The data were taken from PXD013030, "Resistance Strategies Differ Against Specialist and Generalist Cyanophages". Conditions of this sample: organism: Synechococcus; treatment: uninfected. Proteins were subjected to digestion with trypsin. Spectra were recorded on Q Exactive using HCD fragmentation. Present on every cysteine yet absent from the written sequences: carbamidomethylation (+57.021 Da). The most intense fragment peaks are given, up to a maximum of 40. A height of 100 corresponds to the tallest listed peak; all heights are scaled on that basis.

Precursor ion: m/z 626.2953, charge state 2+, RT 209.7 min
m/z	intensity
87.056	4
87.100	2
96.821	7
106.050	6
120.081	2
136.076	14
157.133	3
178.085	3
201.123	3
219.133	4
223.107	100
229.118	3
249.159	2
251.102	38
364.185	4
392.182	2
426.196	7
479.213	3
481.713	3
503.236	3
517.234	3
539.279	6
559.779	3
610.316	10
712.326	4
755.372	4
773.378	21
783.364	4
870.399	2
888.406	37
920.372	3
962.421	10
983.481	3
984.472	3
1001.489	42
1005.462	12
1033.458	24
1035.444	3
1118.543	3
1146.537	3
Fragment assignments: none
Peptide call: unknown
Neutral mass: 1250.576 Da